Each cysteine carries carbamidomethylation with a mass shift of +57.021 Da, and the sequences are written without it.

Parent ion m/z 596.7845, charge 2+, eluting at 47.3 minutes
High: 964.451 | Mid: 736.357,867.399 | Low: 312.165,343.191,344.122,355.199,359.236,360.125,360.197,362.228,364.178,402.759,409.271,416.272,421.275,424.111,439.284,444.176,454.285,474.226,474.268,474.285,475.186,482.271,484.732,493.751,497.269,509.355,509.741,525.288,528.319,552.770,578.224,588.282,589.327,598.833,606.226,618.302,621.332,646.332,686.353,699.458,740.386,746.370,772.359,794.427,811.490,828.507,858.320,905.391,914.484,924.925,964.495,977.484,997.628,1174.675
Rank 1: DLPMDFDALR [secure]
Chemical formula: C52H81N13O17S
Calculated mass: 1191.5594 Da
Matched intensity: 67%
Cleavages seen: 6 of 9
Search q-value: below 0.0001
Protein match: NADH-quinone oxidoreductase subunit F (nuoF, A0A0H3C9B9)
Residues: 304-313
Taxon: Caulobacter vibrioides
Peptide ends: one end was not made by the enzyme
Residues the ladder does not order: D1-L2, A8-R10
What each peak is:
| m/z | ion |
|---|---|
| 964.451 | y8 |
| 736.357 | y6 |
| 867.399 | y7 |
| 359.236 | y3 |
| 621.332 | y5 |
| 474.268 | y4 |

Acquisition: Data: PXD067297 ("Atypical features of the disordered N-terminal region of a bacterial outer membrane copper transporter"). Material from Caulobacter vibrioides NA1000 was analysed. Sample details: strain: NA1000; medium: PYE. Enzyme used for proteolysis: trypsin. Mass spectrometer used: timsTOF Pro.